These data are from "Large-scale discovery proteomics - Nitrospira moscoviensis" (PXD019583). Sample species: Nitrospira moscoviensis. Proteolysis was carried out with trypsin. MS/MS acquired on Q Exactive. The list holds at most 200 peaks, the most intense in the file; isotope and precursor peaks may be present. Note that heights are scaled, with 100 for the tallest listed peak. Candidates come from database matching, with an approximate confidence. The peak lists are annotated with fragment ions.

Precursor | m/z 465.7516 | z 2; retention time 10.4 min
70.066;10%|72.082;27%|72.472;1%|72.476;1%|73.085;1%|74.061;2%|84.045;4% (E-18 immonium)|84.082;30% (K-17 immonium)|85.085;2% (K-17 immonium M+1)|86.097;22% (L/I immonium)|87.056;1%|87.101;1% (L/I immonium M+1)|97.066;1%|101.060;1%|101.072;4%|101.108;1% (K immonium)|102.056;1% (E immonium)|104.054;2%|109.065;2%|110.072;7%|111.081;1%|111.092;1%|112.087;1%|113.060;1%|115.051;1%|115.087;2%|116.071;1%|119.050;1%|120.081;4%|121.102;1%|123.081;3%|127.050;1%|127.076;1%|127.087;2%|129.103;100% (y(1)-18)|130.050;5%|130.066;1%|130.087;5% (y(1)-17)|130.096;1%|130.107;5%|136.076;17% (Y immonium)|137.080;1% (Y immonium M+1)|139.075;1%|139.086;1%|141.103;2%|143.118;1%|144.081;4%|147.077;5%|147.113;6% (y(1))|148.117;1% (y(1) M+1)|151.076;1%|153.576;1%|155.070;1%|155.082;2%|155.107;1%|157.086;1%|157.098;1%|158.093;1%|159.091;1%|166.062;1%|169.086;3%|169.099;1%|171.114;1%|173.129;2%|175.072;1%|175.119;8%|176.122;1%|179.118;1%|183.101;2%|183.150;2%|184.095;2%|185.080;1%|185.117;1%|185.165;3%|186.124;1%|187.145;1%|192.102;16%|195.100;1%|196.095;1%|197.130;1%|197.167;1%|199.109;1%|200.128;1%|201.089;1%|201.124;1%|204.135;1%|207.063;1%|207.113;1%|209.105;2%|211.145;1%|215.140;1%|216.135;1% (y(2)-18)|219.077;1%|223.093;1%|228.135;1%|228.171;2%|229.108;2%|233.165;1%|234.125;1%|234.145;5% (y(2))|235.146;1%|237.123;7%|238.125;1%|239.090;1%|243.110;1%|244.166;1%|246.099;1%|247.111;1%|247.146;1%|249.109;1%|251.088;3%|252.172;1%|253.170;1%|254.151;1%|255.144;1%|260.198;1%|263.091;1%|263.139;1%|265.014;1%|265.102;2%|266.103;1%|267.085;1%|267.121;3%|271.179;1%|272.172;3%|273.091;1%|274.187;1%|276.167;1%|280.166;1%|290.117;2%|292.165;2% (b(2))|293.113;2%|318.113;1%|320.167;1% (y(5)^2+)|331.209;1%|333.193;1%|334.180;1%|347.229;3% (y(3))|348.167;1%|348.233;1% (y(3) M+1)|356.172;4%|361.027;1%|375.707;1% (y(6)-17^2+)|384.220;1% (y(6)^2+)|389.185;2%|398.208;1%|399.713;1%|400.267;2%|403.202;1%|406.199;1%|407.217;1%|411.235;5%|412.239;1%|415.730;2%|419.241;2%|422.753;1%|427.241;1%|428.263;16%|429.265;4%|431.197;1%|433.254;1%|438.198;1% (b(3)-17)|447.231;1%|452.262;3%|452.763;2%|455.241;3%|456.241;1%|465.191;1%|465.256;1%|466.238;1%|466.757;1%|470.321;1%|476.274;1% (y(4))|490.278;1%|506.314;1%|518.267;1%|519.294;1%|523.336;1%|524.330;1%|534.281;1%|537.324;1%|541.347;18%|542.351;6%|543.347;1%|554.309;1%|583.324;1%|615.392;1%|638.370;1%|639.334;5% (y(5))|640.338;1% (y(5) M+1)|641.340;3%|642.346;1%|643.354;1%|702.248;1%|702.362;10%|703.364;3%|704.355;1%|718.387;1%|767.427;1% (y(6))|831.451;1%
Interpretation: YKYELSK
Match probability: 90%
Modified residues: none | Molecular formula: C44H67N9O13 | Monoisotopic mass: 929.4858 Da | Precursor error: +3.0 ppm | Share of listed intensity explained: 38% | Cleavages seen: 6 of 6 | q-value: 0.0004 | Neutral mass: 929.489 Da | Residues the ladder does not order: none